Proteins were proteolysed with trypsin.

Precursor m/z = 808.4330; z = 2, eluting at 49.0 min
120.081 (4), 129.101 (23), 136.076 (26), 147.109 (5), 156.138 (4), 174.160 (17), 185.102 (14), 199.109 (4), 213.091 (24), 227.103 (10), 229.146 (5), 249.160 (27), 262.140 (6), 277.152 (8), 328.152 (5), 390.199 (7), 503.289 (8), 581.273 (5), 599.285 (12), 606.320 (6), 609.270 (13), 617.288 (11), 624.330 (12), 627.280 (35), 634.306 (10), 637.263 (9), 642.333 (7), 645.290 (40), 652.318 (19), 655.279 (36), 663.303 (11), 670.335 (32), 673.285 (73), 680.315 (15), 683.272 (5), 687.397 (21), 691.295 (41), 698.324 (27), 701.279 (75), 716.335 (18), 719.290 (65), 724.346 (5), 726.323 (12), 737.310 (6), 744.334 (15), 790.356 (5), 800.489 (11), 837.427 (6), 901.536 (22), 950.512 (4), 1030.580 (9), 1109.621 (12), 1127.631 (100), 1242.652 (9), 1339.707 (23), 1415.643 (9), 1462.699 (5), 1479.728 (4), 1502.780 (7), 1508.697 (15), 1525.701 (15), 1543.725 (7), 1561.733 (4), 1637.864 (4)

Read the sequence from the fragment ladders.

Converting the precursor at m/z 808.4330 (2+) to neutral mass gives 1614.851 Da.

The y-ion series, read from the C-terminus, with a start of 19.018 (water plus a proton):
y2 262.140: +243.122 = possibly D + K, or R + S (order not shown)
y3 390.199: +128.059 = Q
y4 503.289: +113.090 = L/I
y6 687.397: +184.108 = possibly A + L/I (order not shown)
y7 800.489: +113.092 = L/I
y8 901.536: +101.047 = T
y9 1030.580: +129.044 = E
y10 1127.631: +97.051 = P
y11 1242.652: +115.021 = D
y12 1339.707: +97.055 = P
y13 1502.780: +163.073 = Y
MH+ exceeds the last y ion by 113.08, corresponding to L/I

What the steps support is LYPDPETL(184.108 Da)LQ(243.122 Da); they leave the rest open. L stands for leucine or isoleucine, which have the same mass.

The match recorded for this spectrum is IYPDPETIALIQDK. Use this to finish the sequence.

184.108 = AL (calculated 184.121)
243.122 = DK (calculated 243.122)
Its calculated mass is 1614.850 Da, and the precursor gives 1614.851.

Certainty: 0.99
What each peak is:
- y1-H2O, 129.101
- imm(Y), 136.076
- a2, 249.160
- y2, 262.140
- b2, 277.152
- int PET, 328.152
- y3, 390.199
- y4, 503.289
- y6, 687.397
- y7, 800.489
- y8, 901.536
- y9, 1030.580
- y10-H2O, 1109.621
- y10, 1127.631
- y11, 1242.652
- y12, 1339.707
- y13, 1502.780